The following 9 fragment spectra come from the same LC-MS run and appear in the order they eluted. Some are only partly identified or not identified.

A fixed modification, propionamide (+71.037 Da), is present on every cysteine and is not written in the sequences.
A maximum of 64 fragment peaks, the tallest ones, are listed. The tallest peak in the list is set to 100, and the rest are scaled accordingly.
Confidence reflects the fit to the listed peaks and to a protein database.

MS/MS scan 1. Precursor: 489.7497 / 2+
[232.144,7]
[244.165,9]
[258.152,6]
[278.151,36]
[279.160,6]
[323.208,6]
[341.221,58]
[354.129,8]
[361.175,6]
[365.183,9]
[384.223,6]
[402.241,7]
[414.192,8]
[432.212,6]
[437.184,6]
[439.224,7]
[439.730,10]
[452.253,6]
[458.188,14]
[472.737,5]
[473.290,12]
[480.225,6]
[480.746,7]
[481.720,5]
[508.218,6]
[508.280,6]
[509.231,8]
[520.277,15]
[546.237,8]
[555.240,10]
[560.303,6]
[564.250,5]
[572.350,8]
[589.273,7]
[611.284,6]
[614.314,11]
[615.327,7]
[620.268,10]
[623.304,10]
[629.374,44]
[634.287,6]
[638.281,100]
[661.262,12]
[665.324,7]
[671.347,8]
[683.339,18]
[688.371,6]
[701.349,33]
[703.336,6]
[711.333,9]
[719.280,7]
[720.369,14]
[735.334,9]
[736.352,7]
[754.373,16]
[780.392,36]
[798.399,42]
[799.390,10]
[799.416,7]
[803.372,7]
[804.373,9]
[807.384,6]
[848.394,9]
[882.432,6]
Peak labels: nothing assigned
Proposed sequence: no confident match

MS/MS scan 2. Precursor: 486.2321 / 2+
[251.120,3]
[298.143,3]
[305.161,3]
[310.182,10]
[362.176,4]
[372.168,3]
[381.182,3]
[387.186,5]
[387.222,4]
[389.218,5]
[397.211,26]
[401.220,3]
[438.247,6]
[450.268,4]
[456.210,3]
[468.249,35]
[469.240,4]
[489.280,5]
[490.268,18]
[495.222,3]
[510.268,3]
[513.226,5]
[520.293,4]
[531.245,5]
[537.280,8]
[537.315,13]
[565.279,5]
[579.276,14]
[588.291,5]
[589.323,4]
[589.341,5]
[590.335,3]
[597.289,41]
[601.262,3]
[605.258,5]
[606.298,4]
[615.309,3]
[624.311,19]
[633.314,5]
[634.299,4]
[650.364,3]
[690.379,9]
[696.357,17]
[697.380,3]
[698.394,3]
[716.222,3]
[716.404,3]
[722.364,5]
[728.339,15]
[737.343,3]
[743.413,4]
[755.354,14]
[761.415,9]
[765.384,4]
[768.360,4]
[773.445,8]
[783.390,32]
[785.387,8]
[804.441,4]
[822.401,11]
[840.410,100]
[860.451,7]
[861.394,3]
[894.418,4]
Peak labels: 310.182: y2 | 387.186: SVEA internal | 397.211: y3 | 468.249: y4 | 579.276: y5-H2O | 597.289: y5 | 696.357: y6 | 765.384: y7-H2O | 783.390: y7 | 822.401: y8-H2O | 840.410: y8
Proposed sequence: MGSVEASYK
How sure: secure, 99%
Close rivals: n/a
Mods: none
Elemental formula: C41H66N10O15S
Monoisotopic mass: 970.4430 Da

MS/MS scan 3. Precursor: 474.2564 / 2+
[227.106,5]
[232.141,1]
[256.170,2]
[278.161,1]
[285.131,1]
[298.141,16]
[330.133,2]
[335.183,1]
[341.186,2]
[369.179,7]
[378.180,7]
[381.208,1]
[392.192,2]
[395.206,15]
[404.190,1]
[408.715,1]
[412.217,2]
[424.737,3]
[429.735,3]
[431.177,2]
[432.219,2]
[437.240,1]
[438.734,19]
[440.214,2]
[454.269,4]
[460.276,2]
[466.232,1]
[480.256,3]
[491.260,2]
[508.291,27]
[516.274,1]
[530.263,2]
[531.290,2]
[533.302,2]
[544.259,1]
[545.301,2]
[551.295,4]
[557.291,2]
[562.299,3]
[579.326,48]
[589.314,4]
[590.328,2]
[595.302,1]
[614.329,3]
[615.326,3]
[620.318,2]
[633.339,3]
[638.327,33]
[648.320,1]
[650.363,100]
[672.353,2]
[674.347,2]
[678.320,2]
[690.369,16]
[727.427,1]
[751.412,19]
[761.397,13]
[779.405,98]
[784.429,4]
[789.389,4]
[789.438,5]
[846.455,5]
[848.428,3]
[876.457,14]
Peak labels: 227.106: PE internal | 232.141: y2 | 298.141: b3 | 341.186: a4 | 369.179: b4 | 378.180: y3-NH3 | 395.206: y3 | 412.217: a5 | 438.734: y8²⁺ | 440.214: b5 | 491.260: y4-NH3 | 508.291: y4 | 562.299: y5-NH3 | 579.326: y5 | 633.339: y6-NH3 | 650.363: y6 | 761.397: y7-H2O | 779.405: y7 | 876.457: y8
Proposed sequence: APEAALYGR
How sure: secure, 99%
Close rivals: n/a
Mods: none
Elemental formula: C42H66N12O13
Monoisotopic mass: 946.4872 Da

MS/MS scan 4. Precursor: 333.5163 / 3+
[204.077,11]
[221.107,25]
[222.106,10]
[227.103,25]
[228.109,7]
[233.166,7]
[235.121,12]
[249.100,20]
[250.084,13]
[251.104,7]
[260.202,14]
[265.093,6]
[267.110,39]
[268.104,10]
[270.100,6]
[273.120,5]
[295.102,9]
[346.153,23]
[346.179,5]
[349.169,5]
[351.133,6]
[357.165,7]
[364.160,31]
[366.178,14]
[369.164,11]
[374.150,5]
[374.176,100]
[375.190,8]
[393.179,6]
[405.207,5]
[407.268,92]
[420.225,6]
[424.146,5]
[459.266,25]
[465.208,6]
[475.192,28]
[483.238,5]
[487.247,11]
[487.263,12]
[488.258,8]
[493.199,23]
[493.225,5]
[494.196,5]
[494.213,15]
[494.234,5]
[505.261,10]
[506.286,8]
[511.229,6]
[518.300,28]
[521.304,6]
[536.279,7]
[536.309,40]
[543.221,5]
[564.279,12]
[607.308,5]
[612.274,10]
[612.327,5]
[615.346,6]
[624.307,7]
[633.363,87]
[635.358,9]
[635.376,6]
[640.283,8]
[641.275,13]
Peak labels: 346.153: EHP-H2O internal | 364.160: EHP internal | 366.178: b3 | 407.268: y3 | 511.229: HPEF internal | 518.300: y4-H2O | 536.309: y4 | 615.346: y5-H2O | 633.363: y5
Proposed sequence: VEHPEFLK
How sure: outside chance, 35%
Close rivals: n/a

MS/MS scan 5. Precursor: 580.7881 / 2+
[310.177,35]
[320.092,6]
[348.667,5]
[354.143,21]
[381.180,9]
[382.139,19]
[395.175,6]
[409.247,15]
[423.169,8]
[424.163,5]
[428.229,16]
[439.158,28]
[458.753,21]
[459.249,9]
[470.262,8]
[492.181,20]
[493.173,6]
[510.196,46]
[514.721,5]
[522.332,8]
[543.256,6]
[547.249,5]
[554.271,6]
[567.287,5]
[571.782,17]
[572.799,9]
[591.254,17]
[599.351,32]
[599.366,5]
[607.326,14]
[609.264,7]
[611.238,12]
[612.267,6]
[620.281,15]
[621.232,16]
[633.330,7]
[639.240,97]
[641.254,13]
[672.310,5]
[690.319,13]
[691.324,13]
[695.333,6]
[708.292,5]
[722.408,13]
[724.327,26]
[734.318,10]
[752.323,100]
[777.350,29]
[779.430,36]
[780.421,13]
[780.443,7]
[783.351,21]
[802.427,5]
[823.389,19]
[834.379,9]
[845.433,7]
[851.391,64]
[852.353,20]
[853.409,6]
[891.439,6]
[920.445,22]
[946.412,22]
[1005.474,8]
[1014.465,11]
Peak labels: 310.177: y2 | 354.143: a3 | 382.139: b3 | 409.247: y3 | 439.158: b4 | 458.753: y8²⁺ | 492.181: b5-H2O | 510.196: b5 | 522.332: y4 | 571.782: prec-H2O²⁺ | 621.232: b6-H2O | 639.240: b6 | 722.408: y6 | 724.327: a7 | 734.318: b7-H2O | 752.323: b7 | 779.430: y7 | 851.391: b8 | 1014.465: b9
Proposed sequence: (+27.99)-TDHGAEIVYK
How sure: probable, 85%
Close rivals: n/a
Mods: formylation on the N-terminus
Elemental formula: C51H77N13O18
Monoisotopic mass: 1159.5510 Da

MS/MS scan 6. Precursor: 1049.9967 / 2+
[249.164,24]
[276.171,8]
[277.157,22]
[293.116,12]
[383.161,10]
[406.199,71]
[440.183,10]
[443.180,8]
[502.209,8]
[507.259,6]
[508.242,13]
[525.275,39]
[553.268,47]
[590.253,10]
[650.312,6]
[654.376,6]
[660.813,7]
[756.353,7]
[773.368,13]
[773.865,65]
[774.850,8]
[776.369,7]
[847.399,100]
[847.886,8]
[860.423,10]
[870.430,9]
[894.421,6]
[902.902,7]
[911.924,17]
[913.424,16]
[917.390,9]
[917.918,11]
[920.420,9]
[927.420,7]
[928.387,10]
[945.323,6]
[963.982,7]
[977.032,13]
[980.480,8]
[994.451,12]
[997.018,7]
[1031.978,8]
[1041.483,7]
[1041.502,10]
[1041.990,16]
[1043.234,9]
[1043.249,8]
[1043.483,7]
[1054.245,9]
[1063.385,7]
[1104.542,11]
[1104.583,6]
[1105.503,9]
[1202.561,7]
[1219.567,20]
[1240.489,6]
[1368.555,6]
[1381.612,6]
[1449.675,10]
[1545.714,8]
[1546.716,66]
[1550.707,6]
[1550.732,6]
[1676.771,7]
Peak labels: 249.164: a2 | 277.157: b2 | 293.116: YE internal | 406.199: b3 | 440.183: YEF internal | 443.180: PETD internal | 525.275: a4 | 553.268: b4 | 650.312: b5 | 660.813: y11²⁺ | 773.865: y13²⁺ | 847.399: y14²⁺ | 902.902: y15-H2O²⁺ | 911.924: y15²⁺ | 927.420: b15²⁺ | 1041.483: prec-NH3²⁺ | 1041.990: prec-NH3²⁺ M+1 | 1104.542: y9 | 1202.561: y10-NH3 | 1219.567: y10 | 1368.555: b11 | 1449.675: y12 | 1546.716: y13 | 1676.771: y14-NH3
Proposed sequence: IYEFPETDDEEEN(+0.98)KLVK
How sure: favoured, 65%
Close rivals: n/a

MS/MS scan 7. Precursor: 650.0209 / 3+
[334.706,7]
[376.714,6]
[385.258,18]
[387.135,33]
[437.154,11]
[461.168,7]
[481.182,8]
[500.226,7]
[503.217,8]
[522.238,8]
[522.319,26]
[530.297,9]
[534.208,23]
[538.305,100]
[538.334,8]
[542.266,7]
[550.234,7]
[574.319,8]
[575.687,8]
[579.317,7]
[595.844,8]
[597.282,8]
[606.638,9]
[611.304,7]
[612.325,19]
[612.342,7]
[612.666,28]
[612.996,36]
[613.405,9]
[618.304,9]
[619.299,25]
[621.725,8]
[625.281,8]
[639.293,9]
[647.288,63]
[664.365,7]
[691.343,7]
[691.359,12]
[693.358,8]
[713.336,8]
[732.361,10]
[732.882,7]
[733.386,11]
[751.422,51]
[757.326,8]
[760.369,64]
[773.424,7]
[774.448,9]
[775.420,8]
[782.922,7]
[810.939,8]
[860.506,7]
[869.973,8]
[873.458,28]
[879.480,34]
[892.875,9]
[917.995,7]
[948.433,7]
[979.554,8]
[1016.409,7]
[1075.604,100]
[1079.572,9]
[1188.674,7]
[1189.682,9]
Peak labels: 385.258: y3 | 387.135: PCD internal | 522.319: y4 | 538.305: y9²⁺ | 550.234: CDFL internal | 612.325: y15³⁺ | 612.666: y15³⁺ M+1 | 612.996: y15³⁺ M+2 | 647.288: b5 | 691.359: PVQTQH internal | 751.422: y6 | 760.369: b6 | 773.424: y13-H2O²⁺ | 873.458: b7 | 879.480: y7 | 917.995: y15²⁺ | 1075.604: y9
Proposed sequence: IPCDFLIPVQTQHPIR
How sure: secure, 99%
Close rivals: n/a
Mods: only the fixed ones
Elemental formula: C89H142N24O23S
Monoisotopic mass: 1947.0400 Da

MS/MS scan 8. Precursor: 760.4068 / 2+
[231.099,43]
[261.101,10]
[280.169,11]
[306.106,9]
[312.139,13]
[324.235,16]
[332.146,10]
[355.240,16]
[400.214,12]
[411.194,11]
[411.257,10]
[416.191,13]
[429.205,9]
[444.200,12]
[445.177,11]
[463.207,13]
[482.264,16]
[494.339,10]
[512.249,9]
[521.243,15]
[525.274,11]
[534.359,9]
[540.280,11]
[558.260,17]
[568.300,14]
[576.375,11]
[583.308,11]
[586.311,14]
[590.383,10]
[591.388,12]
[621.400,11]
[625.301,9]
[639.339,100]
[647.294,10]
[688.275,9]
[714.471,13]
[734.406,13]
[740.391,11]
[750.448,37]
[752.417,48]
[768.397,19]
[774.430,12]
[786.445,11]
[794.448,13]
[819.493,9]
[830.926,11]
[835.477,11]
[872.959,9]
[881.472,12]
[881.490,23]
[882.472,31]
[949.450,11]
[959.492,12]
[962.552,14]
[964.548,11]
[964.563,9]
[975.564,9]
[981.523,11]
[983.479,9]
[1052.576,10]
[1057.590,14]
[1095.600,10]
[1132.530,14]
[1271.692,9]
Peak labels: 231.099: y2 | 332.146: y3 | 411.194: y4-H2O | 429.205: y4 | 445.177: b4 | 558.260: b5 | 639.339: y6 | 734.406: y7-H2O | 752.417: y7 | 768.397: b7 | 881.472: b8 | 962.552: y9 | 1271.692: b12-H2O
Proposed sequence: MESPIPILPLPTPD
How sure: secure, 99%
Close rivals: n/a
Mods: none
Elemental formula: C70H114N14O21S
Monoisotopic mass: 1518.8004 Da

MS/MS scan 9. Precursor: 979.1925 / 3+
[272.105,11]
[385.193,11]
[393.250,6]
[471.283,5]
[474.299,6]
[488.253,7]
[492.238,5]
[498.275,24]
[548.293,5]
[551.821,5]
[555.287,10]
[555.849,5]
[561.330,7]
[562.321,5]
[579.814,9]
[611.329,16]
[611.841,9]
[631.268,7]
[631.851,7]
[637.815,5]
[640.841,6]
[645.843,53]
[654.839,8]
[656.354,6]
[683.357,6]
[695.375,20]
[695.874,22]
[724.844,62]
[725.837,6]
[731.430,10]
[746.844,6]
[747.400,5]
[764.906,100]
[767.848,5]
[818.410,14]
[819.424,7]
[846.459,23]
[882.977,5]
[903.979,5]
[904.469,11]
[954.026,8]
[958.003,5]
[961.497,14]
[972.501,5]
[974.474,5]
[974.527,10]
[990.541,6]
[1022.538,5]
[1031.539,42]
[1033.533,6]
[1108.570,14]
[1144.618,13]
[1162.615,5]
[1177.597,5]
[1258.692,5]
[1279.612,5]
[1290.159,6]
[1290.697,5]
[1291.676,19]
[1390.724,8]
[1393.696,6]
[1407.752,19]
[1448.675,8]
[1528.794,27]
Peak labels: 272.105: PC internal | 385.193: PCI internal | 474.299: y4 | 498.275: PCIL internal | 561.330: y5 | 611.329: b11²⁺ | 645.843: b12-H2O²⁺ | 654.839: b12²⁺ | 683.357: PCILGQ internal | 695.375: b13-H2O²⁺ | 695.874: b13-NH3²⁺ | 731.430: y7 | 747.400: b7 | 764.906: y14²⁺ | 846.459: y8 | 961.497: b9 | 974.527: y9 | 1031.539: y10 | 1108.570: b10 | 1144.618: y11 | 1291.676: b12-NH3 | 1390.724: b13-NH3 | 1407.752: b13 | 1528.794: y14
Proposed sequence: GLYGIKDDVFLSVPCILGQN(+0.98)GISDLVK
How sure: secure, 99%
Close rivals: n/a
Mods: deamidation on N20
Elemental formula: C133H215N31O41S
Monoisotopic mass: 2934.5412 Da

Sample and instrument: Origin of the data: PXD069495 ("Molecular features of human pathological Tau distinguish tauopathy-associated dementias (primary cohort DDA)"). Sample organism: Homo sapiens. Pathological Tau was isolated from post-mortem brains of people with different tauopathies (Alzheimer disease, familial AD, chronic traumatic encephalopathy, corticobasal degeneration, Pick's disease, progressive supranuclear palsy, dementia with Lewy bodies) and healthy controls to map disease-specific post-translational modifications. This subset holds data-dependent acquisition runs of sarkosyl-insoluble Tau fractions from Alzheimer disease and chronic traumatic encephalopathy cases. Conditions of this sample: material: cerebral cortex; clinical group: Alzheimer disease; extract: sarkosyl-insoluble fraction. Digestion was done with trypsin. Run on timsTOF Pro.